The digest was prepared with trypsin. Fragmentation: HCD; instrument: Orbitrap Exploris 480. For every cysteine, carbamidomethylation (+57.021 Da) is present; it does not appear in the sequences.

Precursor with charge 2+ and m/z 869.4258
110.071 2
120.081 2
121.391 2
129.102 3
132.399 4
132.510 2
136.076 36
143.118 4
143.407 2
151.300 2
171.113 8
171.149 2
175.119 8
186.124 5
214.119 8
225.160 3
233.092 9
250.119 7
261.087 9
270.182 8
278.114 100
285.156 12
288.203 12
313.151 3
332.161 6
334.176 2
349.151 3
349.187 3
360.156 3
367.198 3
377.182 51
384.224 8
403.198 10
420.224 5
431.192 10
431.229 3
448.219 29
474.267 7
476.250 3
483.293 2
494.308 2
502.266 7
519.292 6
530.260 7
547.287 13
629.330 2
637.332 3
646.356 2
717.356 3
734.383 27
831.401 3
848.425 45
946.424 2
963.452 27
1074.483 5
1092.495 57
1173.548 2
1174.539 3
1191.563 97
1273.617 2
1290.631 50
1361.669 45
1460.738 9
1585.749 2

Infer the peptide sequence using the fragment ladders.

The precursor, m/z 869.4258 with charge state 2+, has neutral mass 1736.837 Da.

y ions read from the C-terminal end; the starting point is water plus a proton (19.018):
y1 175.119: +156.101 = R
y2 288.203: +113.084 = L/I
y? 474.267: +186.064 = a gap, perhaps W, or A + D, or E + G
y? 637.332: +163.065 = Y
y? 734.383: +97.051 = P
y? 848.425: +114.042 = N
y? 963.452: +115.027 = D
y? 1092.495: +129.043 = E
y? 1191.563: +99.068 = V
y? 1290.631: +99.068 = V
y? 1361.669: +71.038 = A
y? 1460.738: +99.069 = V
The whole peptide (MH+) lies 277.11 above the last y ion, matching a gap, perhaps N + Y

Starting from a proton (1.007), the b series reads from the N-terminus:
b2 278.114: +277.107 = a gap, perhaps N + Y
b3 377.182: +99.068 = V
b4 448.219: +71.037 = A
b5 547.287: +99.068 = V
b6 646.356: +99.069 = V

These singly charged ions give only part of the sequence: {277.107}VAVVEDNPY{186.064}LR. Read L as L or I.

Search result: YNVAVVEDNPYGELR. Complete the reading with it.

YN weighs 277.106, for the gap of 277.107.
GE weighs 186.064, for the gap of 186.064.
Calculated mass 1736.837 Da; observed 1736.837 Da.

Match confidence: 99%
Peak annotations: 278.114 -> b2, 1191.563 -> y10, 1092.495 -> y9, 377.182 -> b3, 1290.631 -> y11, 848.425 -> y7, 1361.669 -> y12, 136.076 -> immonium Y, 448.219 -> b4, 963.452 -> y8, 734.383 -> y6, 547.287 -> b5, 288.203 -> y2, 285.156 -> int NVA, 431.192 -> b4-NH3, 1460.738 -> y13, 261.087 -> b2-NH3, 214.119 -> int NV, 384.224 -> int NVAV, 270.182 -> int VAV, 171.113 -> int VA, 175.119 -> y1, 250.119 -> a2, 530.260 -> b5-NH3, 474.267 -> y4, 519.292 -> a5, 420.224 -> a4, 1074.483 -> y9-H2O, 186.124 -> int NV-CO, 143.118 -> int VA-CO, 717.356 -> y6-NH3, 831.401 -> y7-NH3, 349.187 -> a3, 1174.539 -> y10-NH3, 360.156 -> b3-NH3, 637.332 -> y5, 646.356 -> b6, 1173.548 -> y10-H2O, 1273.617 -> y11-NH3, 629.330 -> b6-NH3, 946.424 -> y8-NH3